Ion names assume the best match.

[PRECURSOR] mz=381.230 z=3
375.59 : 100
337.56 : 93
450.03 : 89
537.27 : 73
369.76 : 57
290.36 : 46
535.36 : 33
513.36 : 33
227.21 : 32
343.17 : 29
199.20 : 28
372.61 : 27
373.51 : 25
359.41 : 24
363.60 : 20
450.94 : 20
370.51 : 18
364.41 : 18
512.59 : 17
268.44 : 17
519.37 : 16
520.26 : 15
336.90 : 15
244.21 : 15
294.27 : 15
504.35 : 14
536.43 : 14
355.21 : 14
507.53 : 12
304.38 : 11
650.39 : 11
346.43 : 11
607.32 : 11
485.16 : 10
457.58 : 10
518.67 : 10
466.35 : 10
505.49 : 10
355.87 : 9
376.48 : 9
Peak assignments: 535.36 y4, 268.44 y4(2+), 450.03 y7(2+), 244.21 b2, 607.32 b5, 304.38 b5(2+), 375.59 precursor-H2O(3+), 536.43 y4 isotope
Best candidate: DQHLLFLKK (likely)

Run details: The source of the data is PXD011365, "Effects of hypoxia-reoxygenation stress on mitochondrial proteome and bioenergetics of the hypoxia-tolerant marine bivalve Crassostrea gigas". Species sampled: Magallana gigas. The sample: material: gill mitochondria; extract: phosphoprotein-enriched mitochondrial proteins. Digest: trypsin. The fragment scans are low resolution (about ±0.5 m/z).